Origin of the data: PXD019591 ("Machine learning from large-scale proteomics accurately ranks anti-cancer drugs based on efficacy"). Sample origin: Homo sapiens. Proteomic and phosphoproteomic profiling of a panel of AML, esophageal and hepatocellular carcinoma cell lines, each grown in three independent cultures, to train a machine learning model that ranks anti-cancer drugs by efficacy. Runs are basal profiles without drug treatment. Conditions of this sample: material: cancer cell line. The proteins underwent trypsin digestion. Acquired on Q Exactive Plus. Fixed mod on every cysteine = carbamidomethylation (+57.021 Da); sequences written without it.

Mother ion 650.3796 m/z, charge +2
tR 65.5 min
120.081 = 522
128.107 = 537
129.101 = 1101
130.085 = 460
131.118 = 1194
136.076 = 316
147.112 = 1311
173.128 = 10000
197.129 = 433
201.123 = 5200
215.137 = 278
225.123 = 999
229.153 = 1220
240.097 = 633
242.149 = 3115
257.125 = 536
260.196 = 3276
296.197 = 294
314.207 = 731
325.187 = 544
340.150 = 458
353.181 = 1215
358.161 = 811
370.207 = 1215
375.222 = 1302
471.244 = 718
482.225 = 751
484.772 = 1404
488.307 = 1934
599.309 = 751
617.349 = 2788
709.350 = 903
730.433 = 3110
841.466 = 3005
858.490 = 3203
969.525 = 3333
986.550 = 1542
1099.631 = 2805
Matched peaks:
147.112: y1
260.196: y2
375.222: y3
488.307: y4
617.349: y5
730.433: y6
858.490: y7
986.550: y8
1099.631: y9
201.123: b2
314.207: b3
129.101: y1-H2O
130.085: y1-NH3
841.466: y7-NH3
969.525: y8-NH3
484.772: y8-H2O++
296.197: b3-H2O
173.128: a2
242.149: int(LQ)
257.125: int(QQ)
340.150: int(ELD-H2O)
358.161: int(ELD)
370.207: int(LQQ)
471.244: int(IELD)
Candidates: {"SILQQIELDLK": "99%"}
Modified residues: none | Elemental formula: C58H102N14O19 | Precursor mass error: +0.1 ppm | Backbone bonds with an ion: 9 of 10 | Species: Homo sapiens | Neutral mass: 1298.745 Da | Specificity: one end was not made by the enzyme | Order taken from the database: S1-I2